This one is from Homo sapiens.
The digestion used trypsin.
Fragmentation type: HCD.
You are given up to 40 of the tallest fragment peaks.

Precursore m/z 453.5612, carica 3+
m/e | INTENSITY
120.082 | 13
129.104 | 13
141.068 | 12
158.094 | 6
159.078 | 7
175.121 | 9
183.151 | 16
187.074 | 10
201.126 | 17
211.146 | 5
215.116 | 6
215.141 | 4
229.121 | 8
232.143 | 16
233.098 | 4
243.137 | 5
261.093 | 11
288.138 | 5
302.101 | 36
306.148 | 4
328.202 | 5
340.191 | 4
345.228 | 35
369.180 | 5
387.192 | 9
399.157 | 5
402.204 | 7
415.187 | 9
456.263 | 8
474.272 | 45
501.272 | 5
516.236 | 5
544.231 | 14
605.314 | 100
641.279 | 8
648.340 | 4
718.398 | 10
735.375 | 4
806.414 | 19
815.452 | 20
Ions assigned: 175.121 = y1, 232.143 = y2, 345.228 = y3, 474.272 = y4, 605.314 = y5, 718.398 = y6, 815.452 = y7, 187.074 = b2, 302.101 = b3, 415.187 = b4, 544.231 = b5, 641.279 = b6, 158.094 = y1-NH3, 215.116 = y2-NH3, 328.202 = y3-NH3, 456.263 = y4-H2O, 159.078 = a2, 387.192 = a4, 516.236 = a5, 183.151 = int PI-CO, 201.126 = int DL-CO, 211.146 = int PI, 215.141 = int LE-CO, 229.121 = int DL, 233.098 = int ME-CO, 243.137 = int LE, 261.093 = int ME, 340.191 = int LEP
Candidate: ADDLEPIMELGR (confidence 99%)
Modified residues: none
Chemical formula: C57H95N15O21S
Calculated mass: 1357.6548 Da
Mass error: +5.1 ppm
Share of listed intensity explained: 82%
Bond coverage: 10 of 11
Observed mass: 1357.662 Da